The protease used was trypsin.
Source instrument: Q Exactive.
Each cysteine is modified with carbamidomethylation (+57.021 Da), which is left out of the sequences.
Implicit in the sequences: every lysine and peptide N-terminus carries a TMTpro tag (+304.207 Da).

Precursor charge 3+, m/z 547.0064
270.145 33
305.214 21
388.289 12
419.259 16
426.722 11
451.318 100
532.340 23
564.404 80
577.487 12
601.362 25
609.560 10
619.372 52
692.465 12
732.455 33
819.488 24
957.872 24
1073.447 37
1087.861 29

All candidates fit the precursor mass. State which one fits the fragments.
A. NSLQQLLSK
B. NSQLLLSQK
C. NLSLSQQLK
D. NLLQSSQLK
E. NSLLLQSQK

C, namely NLSLSQQLK. Per candidate, the matched b and y ions number 3 for A, 2 for B, 8 for C, 5 for D and 4 for E.

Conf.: almost certain
Peaks accounted for:
y1	451.318
y2	564.404
b3	619.372
b4	732.455
b3-H2O	601.362
b5	819.488
b2	532.340
intact tag	305.214
b1	419.259
y3	692.465